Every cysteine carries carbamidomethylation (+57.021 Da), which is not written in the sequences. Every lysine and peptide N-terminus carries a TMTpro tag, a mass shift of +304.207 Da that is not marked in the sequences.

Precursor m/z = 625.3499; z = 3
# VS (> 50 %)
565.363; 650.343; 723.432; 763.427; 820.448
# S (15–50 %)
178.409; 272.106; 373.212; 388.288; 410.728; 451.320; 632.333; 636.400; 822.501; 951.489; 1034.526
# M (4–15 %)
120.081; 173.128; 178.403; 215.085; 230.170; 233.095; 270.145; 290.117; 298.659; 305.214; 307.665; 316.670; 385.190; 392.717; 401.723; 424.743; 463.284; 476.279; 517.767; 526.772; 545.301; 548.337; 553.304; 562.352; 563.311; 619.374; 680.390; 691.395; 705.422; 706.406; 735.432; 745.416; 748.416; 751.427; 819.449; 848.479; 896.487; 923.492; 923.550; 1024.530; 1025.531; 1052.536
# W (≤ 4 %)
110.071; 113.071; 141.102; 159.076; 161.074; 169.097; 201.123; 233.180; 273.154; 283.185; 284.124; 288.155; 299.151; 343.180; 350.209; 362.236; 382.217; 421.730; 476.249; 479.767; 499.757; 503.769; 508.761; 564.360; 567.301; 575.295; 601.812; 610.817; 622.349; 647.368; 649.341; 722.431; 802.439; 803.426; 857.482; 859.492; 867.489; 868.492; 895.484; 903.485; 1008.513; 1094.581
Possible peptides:
#1 GNSSLGMTVSANK (99%)
Modifications: only the fixed ones
Chemical formula: C66[13C]14H138N18[15N]4O26S
Intensity explained: 68%
Cleavages seen: 12 of 12
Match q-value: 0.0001
Source protein: Multiple PDZ domain protein (MPDZ, O75970)
Protein's organism: Homo sapiens
Neutral mass: 1873.028 Da
Peak labels: 159.076 SA internal, 173.128 SL-28 internal, 201.123 SL internal, 215.085 MT-18 internal, 233.095 MT internal, 270.145 SSL-18 internal, 272.106 GMT-18 internal, 283.185 y2(2+), 288.155 SSL internal, 290.117 GMT internal, 305.214 cleaved tag, 362.236 b1, 451.320 y1, 476.279 b2, 545.301 b3-18, 548.337 y2-17, 563.311 b3, 565.363 y2, 619.374 y3-17, 622.349 a4, 632.333 b4-18, 636.400 y3, 650.343 b4, 705.422 y4-18, 706.406 y4-17, 723.432 y4, 735.432 a5, 745.416 b5-18, 763.427 b5, 802.439 b6-18, 803.426 b6-17, 820.448 b6, 822.501 y5, 923.492 a7, 923.550 y6, 951.489 b7, 1034.526 b8-18, 1052.536 b8, 1094.581 y8-17

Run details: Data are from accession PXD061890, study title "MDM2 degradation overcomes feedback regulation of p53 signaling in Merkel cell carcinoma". The sample was taken from Homo sapiens. Digestion protease: trypsin. The peptide ions were fragmented by HCD; the mass spectrometer was Orbitrap Fusion Lumos.